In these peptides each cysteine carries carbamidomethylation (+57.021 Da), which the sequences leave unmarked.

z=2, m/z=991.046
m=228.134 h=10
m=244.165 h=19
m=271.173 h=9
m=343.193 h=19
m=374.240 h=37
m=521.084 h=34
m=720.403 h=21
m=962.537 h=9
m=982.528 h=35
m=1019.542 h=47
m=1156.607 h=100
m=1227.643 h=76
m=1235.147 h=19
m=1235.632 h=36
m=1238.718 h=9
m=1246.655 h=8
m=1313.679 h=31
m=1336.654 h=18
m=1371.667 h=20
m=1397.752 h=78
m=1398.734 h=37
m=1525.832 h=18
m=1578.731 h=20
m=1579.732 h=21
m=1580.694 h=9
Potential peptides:
- LGTALQGLAHAEVAFQGGLK | 0.85
Formula: C89H145N25O26 | Intensity explained: 61% | Source protein: 3-methylmercaptopropionyl-CoA dehydrogenase (PP_0368, Q88QW6) | Location: 297-316 | Species: Pseudomonas putida | Measured neutral mass: 1980.077 Da | Residues whose order the peaks leave open: L1-A4, L5-Q6, G7-L8, A11-V13, A14-Q16, G17-K20
Annotated peaks:
y4: 374.240
y7 +AFQ: 720.403
y10 +AEV: 1019.542
y11 +H: 1156.607
y12 +A: 1227.643
y14 +GL: 1397.752
b4: 343.193
b10: 962.537
a3: 244.165
precursor-NH3^2: 982.528
internal-GGL: 228.134

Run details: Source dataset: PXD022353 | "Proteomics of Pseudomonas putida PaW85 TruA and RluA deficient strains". The sample was obtained from Pseudomonas putida KT2440. The sample: strain: PaW85 (KT2440 isogenic); material: whole cells; genotype: truA deletion; medium: M9 glucose + casamino acids; time: mid-log phase. Digestion: trypsin. MS used: LTQ Orbitrap XL.